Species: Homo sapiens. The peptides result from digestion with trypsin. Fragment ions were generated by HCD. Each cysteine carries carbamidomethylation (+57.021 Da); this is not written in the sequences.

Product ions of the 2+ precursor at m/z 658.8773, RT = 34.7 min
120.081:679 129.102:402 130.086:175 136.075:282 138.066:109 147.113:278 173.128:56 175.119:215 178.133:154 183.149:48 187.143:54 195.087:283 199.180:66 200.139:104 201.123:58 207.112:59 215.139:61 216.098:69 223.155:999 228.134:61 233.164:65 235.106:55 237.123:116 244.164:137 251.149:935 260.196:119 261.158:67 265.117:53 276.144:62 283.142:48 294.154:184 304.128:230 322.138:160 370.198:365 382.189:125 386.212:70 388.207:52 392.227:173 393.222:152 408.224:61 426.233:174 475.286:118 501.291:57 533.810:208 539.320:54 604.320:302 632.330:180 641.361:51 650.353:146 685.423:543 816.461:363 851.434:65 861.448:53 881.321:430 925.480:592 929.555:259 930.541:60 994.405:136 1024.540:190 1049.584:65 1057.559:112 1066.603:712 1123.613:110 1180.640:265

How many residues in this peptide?
A total of 11 residues.

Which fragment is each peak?
147.113: y1; 260.196: y2; 475.286: y4; 685.423: y6; 816.461: y7; 929.555: y8; 1066.603: y9; 533.810: y9++; 251.149: b2; 388.207: b3; 501.291: b4; 632.330: b5; 1057.559: b9; 129.102: y1-H2O; 130.086: y1-NH3; 1049.584: y9-NH3; 370.198: b3-H2O; 223.155: a2; 173.128: internal LS-CO; 201.123: internal LS; 216.098: internal SQ; 382.189: internal HLM; 426.233: internal PLSQ; 539.320: internal PLSQI

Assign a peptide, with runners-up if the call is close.
HIHLMPLSQIK
Certainty: 99%

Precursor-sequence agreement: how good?
The m/z calculates to 658.8790, so the error is -2.6 ppm.